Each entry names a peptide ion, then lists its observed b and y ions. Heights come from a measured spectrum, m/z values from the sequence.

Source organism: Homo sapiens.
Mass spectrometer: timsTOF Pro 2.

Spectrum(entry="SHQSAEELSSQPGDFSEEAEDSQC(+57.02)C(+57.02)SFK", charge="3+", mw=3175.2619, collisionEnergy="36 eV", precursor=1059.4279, peaks=[(381.213,23,"y3"),(485.217,79,"b9++"),(541.244,46,"y4"),(592.763,48,"b11++"),(616.240,38,"y10++"),(641.289,31,"b12++"),(701.275,66,"y5"),(727.313,53,"b14++"),(769.311,45,"b7"),(788.798,38,"y13++"),(829.333,24,"y6"),(844.363,59,"b16++"),(882.395,61,"b8"),(908.885,64,"b17++"),(916.365,36,"y7"),(969.427,14,"b9"),(973.406,34,"b18++"),(996.883,60,"y17++"),(1008.924,100,"b19++"),(1031.392,29,"y8"),(1056.459,41,"b10"),(1060.912,61,"y18++"),(1073.446,23,"b20++"),(1104.428,18,"y19++"),(1130.959,29,"b21++"),(1147.944,36,"y20++"),(1160.435,46,"y9"),(1184.518,27,"b11"),(1231.472,13,"y10"),(1269.008,58,"y22++"),(1515.585,24,"b27++"),(1576.589,27,"y13")])

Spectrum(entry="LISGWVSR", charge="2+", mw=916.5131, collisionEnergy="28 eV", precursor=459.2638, peaks=[(262.151,10,"y2"),(371.229,3,"b4"),(547.299,22,"y4"),(604.320,65,"y5"),(656.377,4,"b6"),(691.352,100,"y6"),(804.436,25,"y7")])

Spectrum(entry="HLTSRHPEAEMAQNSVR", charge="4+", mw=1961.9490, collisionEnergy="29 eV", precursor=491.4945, peaks=[(251.150,41,"b2"),(274.187,59,"y2"),(361.219,43,"y3"),(366.699,61,"b6++"),(475.262,100,"y4"),(515.265,30,"b9++"),(579.786,66,"b10++"),(595.331,39,"b5"),(603.321,34,"y5"),(674.358,41,"y6"),(680.825,50,"b12++"),(732.390,59,"b6"),(744.854,45,"b13++"),(1158.565,33,"b10")])

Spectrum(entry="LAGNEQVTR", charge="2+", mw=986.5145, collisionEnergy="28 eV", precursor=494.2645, peaks=[(276.167,35,"y2"),(375.235,20,"y3"),(503.294,12,"y4"),(632.336,22,"y5"),(746.379,13,"y6"),(803.401,100,"y7"),(874.438,87,"y8")])

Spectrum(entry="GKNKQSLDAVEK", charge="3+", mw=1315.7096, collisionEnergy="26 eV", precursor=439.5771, peaks=[(276.155,25,"y2"),(278.664,68,"b5++"),(300.167,30,"b3"),(375.224,27,"y3"),(428.262,31,"b4"),(436.235,38,"b8++"),(446.261,100,"y4"),(509.282,23,"y9++"),(521.288,29,"b10++"),(556.320,11,"b5"),(561.288,39,"y5"),(630.351,17,"y11++"),(643.352,28,"b6"),(674.372,35,"y6"),(756.436,14,"b7"),(761.404,42,"y7"),(871.463,6,"b8"),(889.463,33,"y8"),(942.500,30,"b9")])